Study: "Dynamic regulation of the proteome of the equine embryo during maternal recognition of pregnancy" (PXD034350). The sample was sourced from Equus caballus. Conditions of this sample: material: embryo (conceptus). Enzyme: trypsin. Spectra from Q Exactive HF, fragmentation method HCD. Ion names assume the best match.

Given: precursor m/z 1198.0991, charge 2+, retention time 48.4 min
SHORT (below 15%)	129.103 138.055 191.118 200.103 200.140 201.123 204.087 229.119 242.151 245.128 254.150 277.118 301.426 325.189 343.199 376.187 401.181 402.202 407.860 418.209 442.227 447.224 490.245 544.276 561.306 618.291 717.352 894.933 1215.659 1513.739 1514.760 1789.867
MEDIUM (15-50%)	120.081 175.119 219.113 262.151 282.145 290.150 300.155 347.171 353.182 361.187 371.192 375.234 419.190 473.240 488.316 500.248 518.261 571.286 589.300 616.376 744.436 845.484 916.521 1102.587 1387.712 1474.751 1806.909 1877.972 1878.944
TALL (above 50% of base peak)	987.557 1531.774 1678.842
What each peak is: 175.119 = y1 +R, 262.151 = y2 +S, 375.234 = y3 +L, 488.316 = y4 +L, 616.376 = y5 +Q, 744.436 = y6 +Q, 845.484 = y7 +T, 916.521 = y8 +A, 987.557 = y9 +A, 1102.587 = y10 +D, 1215.659 = y11 +L, 1387.712 = y12 +D[+57.0215], 1474.751 = y13 +S, 1531.774 = y14 +G, 1678.842 = y15 +F, 1806.909 = y16 +Q, 229.119 = b2 +EV, 300.155 = b3 +A, 371.192 = b4 +A, 518.261 = b5 +F, 589.300 = b6 +A, 717.352 = b7 +Q, 245.128 = y2-NH3, 1789.867 = y16-NH3, 282.145 = b3-H2O, 353.182 = b4-H2O, 500.248 = b5-H2O, 571.286 = b6-H2O, 201.123 = a2, 343.199 = a4, 561.306 = a6, 191.118 = int AF-CO, 200.103 = int AQ, 219.113 = int AF, 242.151 = int QL, 290.150 = int AAF, 347.171 = int FAQ, 361.187 = int AAFA, 418.209 = int AFAQ, 120.081 = F immonium
Likeliest peptide: EVAAFAQFGSD[+57.0215]LDAATQQLLSR
Assignment confidence: 90%
Alternatives: none
Precursor error: +0.9 ppm
Share of listed intensity explained: 82%
Bonds covered: 20 of 21